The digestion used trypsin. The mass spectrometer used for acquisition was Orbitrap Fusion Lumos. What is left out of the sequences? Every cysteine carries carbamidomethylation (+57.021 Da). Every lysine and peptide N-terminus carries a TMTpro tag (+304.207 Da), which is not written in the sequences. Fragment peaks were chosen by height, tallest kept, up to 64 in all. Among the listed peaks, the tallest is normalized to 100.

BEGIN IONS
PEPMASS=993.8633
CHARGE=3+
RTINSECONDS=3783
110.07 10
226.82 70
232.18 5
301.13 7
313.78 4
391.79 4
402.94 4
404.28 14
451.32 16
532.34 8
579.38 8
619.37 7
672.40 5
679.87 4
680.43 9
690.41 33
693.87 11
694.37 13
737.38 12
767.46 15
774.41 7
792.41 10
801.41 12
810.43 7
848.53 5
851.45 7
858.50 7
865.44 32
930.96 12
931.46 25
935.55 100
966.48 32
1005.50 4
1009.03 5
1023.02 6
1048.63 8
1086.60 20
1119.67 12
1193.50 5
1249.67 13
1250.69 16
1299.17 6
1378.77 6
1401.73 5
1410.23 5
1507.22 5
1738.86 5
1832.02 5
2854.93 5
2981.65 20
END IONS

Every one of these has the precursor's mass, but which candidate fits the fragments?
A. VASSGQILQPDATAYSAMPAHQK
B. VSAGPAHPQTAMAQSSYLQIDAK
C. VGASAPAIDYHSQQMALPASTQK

Candidate C, VGASAPAIDYHSQQMALPASTQK. Matched b and y ions: 4 for A, 5 for B and 22 for C.

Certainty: 0.99
Peak identities:
- y1+, 451.32
- y2+, 579.38
- y3+, 680.43
- y4+, 767.46
- y6+, 935.55
- y7+, 1048.63
- y8+, 1119.67
- y10+, 1378.77
- b1+, 404.28
- b3+, 532.34
- b4+, 619.37
- b5+, 690.41
- b7+, 858.50
- b9+, 1086.60
- b10+, 1249.67
- b11++, 693.87
- b12++, 737.38
- b13++, 801.41
- b14++, 865.44
- b15++, 930.96
- b16++, 966.48
- b17++, 1023.02
- b5-H2O+, 672.40
- b13-H2O++, 792.41
- YH internal, 301.13
- imm. H, 110.07
- b11++ isotope, 694.37
- b15++ isotope, 931.46